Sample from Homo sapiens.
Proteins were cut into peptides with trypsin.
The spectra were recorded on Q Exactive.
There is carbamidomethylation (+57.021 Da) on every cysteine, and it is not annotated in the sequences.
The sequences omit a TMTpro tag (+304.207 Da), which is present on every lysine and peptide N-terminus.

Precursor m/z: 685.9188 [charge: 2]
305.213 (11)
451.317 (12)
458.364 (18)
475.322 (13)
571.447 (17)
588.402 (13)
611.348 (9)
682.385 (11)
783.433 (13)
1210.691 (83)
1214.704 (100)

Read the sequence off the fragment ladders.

Precursor m/z 685.9188 at 2+ works out to 1369.823 Da neutral mass.

y ladder from the C-terminus, baseline water + proton = 19.018:
y1 451.317: +432.299 = K(+304.21)
y2 611.348: +160.031 = C(+57.02)
y3 682.385: +71.037 = A
y4 783.433: +101.048 = T
From the end of the y ladder to the whole peptide (MH+): 587.40 = a gap, not read here

From the N-terminus, the b series, with one proton (1.007) as its origin:
b2 475.322: +474.315 = a gap (could be A + V, or G + L/I, after taking off the terminal +304.21, in either order)
b3 588.402: +113.080 = L/I

So far the sequence reads <474.315>LTACK, with masses in place of the unread parts. L stands for leucine or isoleucine, which have the same mass.

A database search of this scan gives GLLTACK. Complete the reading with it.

474.315: (+304.21)-GL, 474.313 by calculation
Whole peptide: calculated 1369.825 Da, measured 1369.823.

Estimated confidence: 0.99
Matched peaks:
ion	m/z
b2	475.322
y4	783.433
b3	588.402
y1	451.317
y3	682.385
cleaved tag	305.213
y2	611.348